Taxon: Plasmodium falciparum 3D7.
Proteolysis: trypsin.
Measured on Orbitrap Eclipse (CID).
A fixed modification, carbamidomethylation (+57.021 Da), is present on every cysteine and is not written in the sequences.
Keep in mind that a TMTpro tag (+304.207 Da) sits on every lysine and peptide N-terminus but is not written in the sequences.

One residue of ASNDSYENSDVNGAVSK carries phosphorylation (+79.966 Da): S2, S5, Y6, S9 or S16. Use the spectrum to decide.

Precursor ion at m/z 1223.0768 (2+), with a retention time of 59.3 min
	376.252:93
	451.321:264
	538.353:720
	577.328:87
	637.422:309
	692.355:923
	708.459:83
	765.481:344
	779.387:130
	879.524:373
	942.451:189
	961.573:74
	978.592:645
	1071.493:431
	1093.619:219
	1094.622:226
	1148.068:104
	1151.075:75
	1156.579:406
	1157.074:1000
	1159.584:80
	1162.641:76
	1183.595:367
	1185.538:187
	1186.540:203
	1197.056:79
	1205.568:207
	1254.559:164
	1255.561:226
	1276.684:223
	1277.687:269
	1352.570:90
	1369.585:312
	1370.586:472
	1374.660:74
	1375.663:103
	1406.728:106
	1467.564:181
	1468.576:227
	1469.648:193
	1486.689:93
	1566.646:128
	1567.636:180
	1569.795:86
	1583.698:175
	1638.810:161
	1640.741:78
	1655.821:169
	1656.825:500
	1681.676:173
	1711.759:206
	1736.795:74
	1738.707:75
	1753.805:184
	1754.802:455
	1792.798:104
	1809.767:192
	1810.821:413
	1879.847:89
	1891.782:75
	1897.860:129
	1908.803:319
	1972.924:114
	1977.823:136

A modification at S9 accounts for b6 at 942.451, b7 at 1071.493 and b8 at 1185.538, whereas one at Y6 does not. b6 at 942.451, b7 at 1071.493 and b8 at 1185.538 can be matched with the modification on S9, but not with it on S5. S9 fits b4 at 692.355, b6 at 942.451 and b7 at 1071.493; the alternative, S2, fails to. site: S9 | peptide: ASNDSYENS(ph)DVNGAVSK.

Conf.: secure
Peak annotations:
376.252 → b1
451.321 → y1
538.353 → y2
577.328 → b3
637.422 → y3
692.355 → b4
708.459 → y4
765.481 → y5
779.387 → b5
879.524 → y6
942.451 → b6
961.573 → y7-NH3
978.592 → y7
1071.493 → b7
1093.619 → y8
1094.622 → y8+i
1162.641 → y9-H3PO4
1185.538 → b8
1186.540 → b8+i
1254.559 → b9-H3PO4
1255.561 → b9-H3PO4+i
1276.684 → y10-H3PO4
1277.687 → y10-H3PO4+i
1369.585 → b10-H3PO4
1370.586 → b10-H3PO4+i
1374.660 → y10
1375.663 → y10+i
1467.564 → b10
1468.576 → b10+i
1486.689 → y11-NH3
1655.821 → y13-H3PO4
1753.805 → y13
1977.823 → b16-NH3